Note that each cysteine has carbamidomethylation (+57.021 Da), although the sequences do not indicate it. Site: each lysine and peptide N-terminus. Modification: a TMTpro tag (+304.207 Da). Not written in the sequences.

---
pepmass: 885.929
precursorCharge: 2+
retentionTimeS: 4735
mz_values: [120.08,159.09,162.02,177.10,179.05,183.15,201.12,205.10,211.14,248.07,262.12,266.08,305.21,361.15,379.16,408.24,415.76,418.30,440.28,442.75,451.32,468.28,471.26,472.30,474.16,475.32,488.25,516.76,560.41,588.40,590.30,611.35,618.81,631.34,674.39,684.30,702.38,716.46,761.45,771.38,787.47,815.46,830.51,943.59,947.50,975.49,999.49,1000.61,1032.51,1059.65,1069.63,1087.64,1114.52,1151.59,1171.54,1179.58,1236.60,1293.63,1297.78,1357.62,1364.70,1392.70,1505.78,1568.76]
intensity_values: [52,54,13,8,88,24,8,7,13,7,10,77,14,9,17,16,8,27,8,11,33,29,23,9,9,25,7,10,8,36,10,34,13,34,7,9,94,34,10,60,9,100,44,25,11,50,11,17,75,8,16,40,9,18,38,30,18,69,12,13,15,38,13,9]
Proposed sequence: YYALCGFGGVLSC
Assignment confidence: almost certain, 99%
Molecular formula: C74[13C]7H120N16[15N]2O22S2
Theoretical neutral mass: 1769.8442 Da
Share of listed intensity explained: 55%
Cleavages seen: 12 of 12
Source protein: Solute carrier family 25 member 3 (Slc25a3, Q8VEM8)
Position in protein: 59-71
Measured neutral mass: 1769.843 Da
Residues whose order the peaks leave open: none
Fragment matches:
ion	m/z
y1	179.05
y2	266.08
y3	379.16
b1	468.28
b2	631.34
b3	702.38
b4	815.46
b5	975.49
b6	1032.51
b7	1179.58
b8	1236.60
b9	1293.63
b10	1392.70
b11	1505.78
y2-H2O	248.07
y3-H2O	361.15
a1	440.28
a3	674.39
a4	787.47
a5	947.50
a7	1151.59
a10	1364.70
int GF-CO	177.10
int LS	201.12
int GF	205.10
int GFG	262.12
immonium F	120.08
whole tag	305.21

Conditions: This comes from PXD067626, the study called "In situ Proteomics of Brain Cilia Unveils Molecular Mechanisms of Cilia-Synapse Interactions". Organism of origin: Mus musculus. The sample: extract: streptavidin-enriched biotinylated proteins; fraction: fraction 9. Protein cleavage by trypsin. MS2 fragmentation method: HCD.